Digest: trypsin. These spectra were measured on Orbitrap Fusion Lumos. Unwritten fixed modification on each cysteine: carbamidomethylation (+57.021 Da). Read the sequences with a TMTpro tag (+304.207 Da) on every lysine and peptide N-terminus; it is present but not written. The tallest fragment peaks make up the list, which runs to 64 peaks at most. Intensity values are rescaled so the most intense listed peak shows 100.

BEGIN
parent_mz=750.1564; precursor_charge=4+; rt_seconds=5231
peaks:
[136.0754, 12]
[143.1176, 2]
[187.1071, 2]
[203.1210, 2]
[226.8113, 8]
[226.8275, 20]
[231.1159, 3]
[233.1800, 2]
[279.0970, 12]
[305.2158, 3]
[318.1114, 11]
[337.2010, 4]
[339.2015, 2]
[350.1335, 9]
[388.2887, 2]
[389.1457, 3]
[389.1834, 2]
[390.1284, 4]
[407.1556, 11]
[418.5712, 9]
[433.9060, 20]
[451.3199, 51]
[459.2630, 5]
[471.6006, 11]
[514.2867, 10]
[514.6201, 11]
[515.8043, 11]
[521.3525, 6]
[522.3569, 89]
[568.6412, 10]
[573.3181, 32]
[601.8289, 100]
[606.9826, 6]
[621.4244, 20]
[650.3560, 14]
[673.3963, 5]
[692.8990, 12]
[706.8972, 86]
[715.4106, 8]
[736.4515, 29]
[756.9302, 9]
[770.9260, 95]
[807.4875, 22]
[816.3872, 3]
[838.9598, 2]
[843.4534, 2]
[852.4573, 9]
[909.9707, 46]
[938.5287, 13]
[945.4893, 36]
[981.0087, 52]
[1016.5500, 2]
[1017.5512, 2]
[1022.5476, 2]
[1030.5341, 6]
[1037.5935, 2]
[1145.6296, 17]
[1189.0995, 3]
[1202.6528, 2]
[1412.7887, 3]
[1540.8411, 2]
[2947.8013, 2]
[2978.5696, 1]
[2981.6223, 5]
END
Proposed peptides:
- RPDLMIDGPLQYDAAVMADVAK [0.99]
Mods: only the fixed ones; Chemical formula: C120[13C]14H219N29[15N]4O39S2; Theoretical neutral mass: 2996.5960 Da; Precursor mass error: +0.1 ppm; Intensity explained: 82%; Cleavages seen: 18 of 21; Observed mass: 2996.596 Da; Order not fixed by the main ion series: R1-D3, L4-M5
Matched peaks: 136.0754 -> immonium Y, 203.1210 -> int VM-CO, 231.1159 -> int VM, 279.0970 -> int YD, 305.2158 -> whole tag, 318.1114 -> int MAD, 337.2010 -> b3^2, 339.2015 -> int PLQ, 350.1335 -> int YDA, 407.1556 -> int QYD, 451.3199 -> y1, 459.2630 -> b5^2, 515.8043 -> b6^2, 522.3569 -> y2, 573.3181 -> b7^2, 601.8289 -> b8^2, 621.4244 -> y3, 650.3560 -> b9^2, 673.3963 -> b3, 706.8972 -> b10^2, 736.4515 -> y4, 770.9260 -> b11^2, 807.4875 -> y5, 843.4534 -> b12-H2O^2, 852.4573 -> b12^2, 909.9707 -> b13^2, 938.5287 -> y6, 945.4893 -> b14^2, 981.0087 -> b15^2, 1030.5341 -> b16^2, 1037.5935 -> y7, 1145.6296 -> b7, 1189.0995 -> b19^2, 1202.6528 -> b8, 1412.7887 -> b10, 1540.8411 -> b11